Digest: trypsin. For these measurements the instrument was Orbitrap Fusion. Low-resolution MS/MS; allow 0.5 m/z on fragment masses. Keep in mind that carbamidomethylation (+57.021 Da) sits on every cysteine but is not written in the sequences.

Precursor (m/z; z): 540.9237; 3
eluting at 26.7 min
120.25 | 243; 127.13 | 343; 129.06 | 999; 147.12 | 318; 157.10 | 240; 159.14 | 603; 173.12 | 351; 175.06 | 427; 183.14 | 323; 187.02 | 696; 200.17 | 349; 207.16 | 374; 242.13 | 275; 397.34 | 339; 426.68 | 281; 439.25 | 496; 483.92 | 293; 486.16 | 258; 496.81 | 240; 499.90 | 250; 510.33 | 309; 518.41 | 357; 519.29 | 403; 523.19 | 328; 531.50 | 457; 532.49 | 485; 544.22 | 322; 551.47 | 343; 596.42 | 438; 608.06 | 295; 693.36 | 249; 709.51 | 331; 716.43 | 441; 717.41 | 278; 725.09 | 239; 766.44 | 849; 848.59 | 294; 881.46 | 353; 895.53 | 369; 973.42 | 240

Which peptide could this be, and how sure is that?
GDSFIKEQTASM(+15.99)YK 99%

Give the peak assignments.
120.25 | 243 F immonium; 127.13 | 343 n/a; 129.06 | 999 y1-H2O; 147.12 | 318 y1; 157.10 | 240 n/a; 159.14 | 603 n/a; 173.12 | 351 b2; 175.06 | 427 n/a; 183.14 | 323 n/a; 187.02 | 696 n/a; 200.17 | 349 n/a; 207.16 | 374 n/a; 242.13 | 275 b3-H2O; 397.34 | 339 n/a; 426.68 | 281 n/a; 439.25 | 496 y3-H2O; 483.92 | 293 y12^3; 486.16 | 258 n/a; 496.81 | 240 n/a; 499.90 | 250 n/a; 510.33 | 309 n/a; 518.41 | 357 n/a; 519.29 | 403 n/a; 523.19 | 328 n/a; 531.50 | 457 n/a; 532.49 | 485 n/a; 544.22 | 322 y4; 551.47 | 343 y9^2; 596.42 | 438 n/a; 608.06 | 295 y10^2; 693.36 | 249 n/a; 709.51 | 331 n/a; 716.43 | 441 y6; 717.41 | 278 n/a; 725.09 | 239 y12^2; 766.44 | 849 n/a; 848.59 | 294 n/a; 881.46 | 353 n/a; 895.53 | 369 n/a; 973.42 | 240 y8

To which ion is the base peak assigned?
The ion y1-H2O accounts for m/z 129.06: the last residue (K), charge 1+ after loss of water.